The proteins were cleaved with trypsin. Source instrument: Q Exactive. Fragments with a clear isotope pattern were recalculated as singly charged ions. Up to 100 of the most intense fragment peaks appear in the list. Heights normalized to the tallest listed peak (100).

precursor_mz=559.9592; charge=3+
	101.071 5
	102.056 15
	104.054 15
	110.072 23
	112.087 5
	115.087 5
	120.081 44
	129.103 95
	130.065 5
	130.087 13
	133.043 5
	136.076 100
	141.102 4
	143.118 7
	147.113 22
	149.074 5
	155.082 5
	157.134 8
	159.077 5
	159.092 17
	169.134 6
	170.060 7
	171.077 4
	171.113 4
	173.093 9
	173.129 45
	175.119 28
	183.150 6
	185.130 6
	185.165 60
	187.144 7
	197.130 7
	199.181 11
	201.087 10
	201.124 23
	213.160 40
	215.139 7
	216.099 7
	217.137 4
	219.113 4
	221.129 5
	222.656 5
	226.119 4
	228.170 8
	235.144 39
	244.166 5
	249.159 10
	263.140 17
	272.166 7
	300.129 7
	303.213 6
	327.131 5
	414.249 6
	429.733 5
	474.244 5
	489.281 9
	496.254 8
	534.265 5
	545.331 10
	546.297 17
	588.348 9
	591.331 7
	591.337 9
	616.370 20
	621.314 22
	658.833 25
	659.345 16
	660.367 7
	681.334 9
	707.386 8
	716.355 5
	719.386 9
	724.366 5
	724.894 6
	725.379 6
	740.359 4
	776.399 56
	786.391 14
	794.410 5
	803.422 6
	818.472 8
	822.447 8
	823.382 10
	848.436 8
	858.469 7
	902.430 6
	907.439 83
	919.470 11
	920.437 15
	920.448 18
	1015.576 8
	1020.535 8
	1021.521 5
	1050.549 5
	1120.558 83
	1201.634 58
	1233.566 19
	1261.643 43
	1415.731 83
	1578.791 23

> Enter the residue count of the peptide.
It has 14 residues.

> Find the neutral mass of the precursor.
Neutral mass: 1676.856 Da; formula: (m/z − 1.00728) × 3.

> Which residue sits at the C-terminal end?
Residue: arginine (R).

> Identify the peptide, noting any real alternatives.
VYVDGELVPDRYPR
Certainty: very high, 99%

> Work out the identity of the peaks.
136.076 Imm-Y
1415.731 y(12)
1201.634 y(10)
235.144 a(2)
175.119 y(1)
658.833 y(11)^2
1578.791 y(13)
263.140 b(2)
102.056 Imm-E
786.391 y(6)-NH3
591.337 y(4)
1015.576 y(8)
803.422 y(6)
534.265 b(5)
112.087 Imm-R-NH3

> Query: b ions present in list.
b2 and b5.

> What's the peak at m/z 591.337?
m/z 591.337 = y(4); the last 4 residues (RYPR), charge 1+.

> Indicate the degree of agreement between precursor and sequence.
theoretical_mz=559.9580; error=+2.1 ppm.

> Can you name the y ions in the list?
y1, y4, y6, y8, y10, y11, y12 and y13.